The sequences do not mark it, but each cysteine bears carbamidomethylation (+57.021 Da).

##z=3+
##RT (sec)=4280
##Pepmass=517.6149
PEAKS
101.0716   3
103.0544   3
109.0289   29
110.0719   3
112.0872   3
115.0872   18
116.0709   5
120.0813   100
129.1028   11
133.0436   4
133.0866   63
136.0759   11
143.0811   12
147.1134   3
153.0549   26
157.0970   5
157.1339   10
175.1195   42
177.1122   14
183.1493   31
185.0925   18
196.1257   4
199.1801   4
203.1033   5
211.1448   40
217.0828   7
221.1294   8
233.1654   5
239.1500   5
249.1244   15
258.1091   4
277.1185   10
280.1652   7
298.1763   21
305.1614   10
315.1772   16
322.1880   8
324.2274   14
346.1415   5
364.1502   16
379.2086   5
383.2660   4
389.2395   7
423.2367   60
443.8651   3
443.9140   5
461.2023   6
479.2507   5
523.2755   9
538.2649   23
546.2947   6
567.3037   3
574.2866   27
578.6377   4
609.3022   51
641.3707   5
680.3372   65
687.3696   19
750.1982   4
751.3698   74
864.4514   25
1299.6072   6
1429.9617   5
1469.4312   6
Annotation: y1 +R 175.12, y2 +F 322.19, y3 +T 423.24, y4 +D 538.26, y5 +A 609.30, y6 +A 680.34, y7 +A 751.37, y8 +L 864.45, b2 +FE 277.12, b3 +S 364.15, b4 +P 461.20, b5 +I 574.29, b6 +I 687.37, y2-NH3 305.16, b3-H2O 346.14, a2 249.12, a5 546.29, AA-CO internal 115.09, AA internal 143.08, SP-CO internal 157.10, PI-CO internal 183.15, SP internal 185.09, PI internal 211.14, ES internal 217.08, AAD internal 258.11, SPI-H2O internal 280.17, SPI internal 298.18, PII internal 324.23, imm. R-NH3 112.09, imm. F 120.08
Peptide call: FESPIILAAADTFR [0.99]
PTMs: none
Elemental formula: C72H111N17O21
Calculated monoisotopic mass: 1549.8140 Da
Precursor error: +5.7 ppm
Intensity explained: 71%
Bonds covered: 12 of 13
Stretches of unproven order: F1-E2

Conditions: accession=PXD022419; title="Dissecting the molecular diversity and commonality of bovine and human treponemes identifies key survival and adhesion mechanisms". Sample details: material: cell pellet. The peptides come from proteins digested with trypsin. Data acquired on Q Exactive.